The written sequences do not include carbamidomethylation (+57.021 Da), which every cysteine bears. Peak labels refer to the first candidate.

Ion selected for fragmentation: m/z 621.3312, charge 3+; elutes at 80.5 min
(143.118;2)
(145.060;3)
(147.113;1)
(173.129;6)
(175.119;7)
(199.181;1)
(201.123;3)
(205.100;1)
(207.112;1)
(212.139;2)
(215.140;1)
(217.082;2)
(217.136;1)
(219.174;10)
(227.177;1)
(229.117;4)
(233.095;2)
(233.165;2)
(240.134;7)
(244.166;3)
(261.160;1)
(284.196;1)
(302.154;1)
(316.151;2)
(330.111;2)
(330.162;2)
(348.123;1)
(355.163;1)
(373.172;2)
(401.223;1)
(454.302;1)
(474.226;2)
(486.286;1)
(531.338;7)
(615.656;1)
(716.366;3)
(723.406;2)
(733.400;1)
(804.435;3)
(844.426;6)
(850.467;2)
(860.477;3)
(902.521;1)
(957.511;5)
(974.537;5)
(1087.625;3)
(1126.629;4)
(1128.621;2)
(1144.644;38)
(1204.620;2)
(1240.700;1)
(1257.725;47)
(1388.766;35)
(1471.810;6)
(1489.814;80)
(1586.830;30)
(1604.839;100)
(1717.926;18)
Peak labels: 175.119 y1 +R; 531.338 y4 +LSR; 733.400 y6 +SD; 974.537 y8 +LQ; 1087.625 y9 +L; 1144.644 y10 +G; 1257.725 y11 +L; 1388.766 y12 +M; 1489.814 y13 +T; 1604.839 y14 +D; 1717.926 y15 +L; 145.060 b2 +GS; 373.172 b4 +LD; 401.223 y3-NH3; 716.366 y6-NH3; 957.511 y8-NH3; 1126.629 y10-H2O; 1240.700 y11-NH3; 1471.810 y13-H2O; 1586.830 y14-H2O; 850.467 y15-H2O++; 240.134 b3-H2O; 355.163 b4-H2O; 615.656 parent-NH3+++; 173.129 int(SL-CO); 199.181 int(LL-CO); 201.123 int(SL); 205.100 int(TM-CO); 217.082 int(DT); 227.177 int(LL); 229.117 int(LD); 233.095 int(TM); 284.196 int(LGL); 302.154 int(MLG); 316.151 int(SLD); 330.111 int(DTM-H2O); 348.123 int(DTM)
Peptide matches:
- GSLDTMLGLLQSDLSRR (99%)
Molecular formula: C77H136N24O27S
Monoisotopic mass: 1860.9727 Da
Error: -0.5 ppm
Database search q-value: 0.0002
Organism: Homo sapiens
Neutral mass: 1860.972 Da

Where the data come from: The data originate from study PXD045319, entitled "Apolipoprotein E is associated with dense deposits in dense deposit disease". Species of origin: Homo sapiens. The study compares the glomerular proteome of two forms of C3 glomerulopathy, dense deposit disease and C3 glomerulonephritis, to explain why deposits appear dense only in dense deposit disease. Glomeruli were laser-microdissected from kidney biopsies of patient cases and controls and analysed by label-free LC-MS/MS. The proteins were cleaved with trypsin.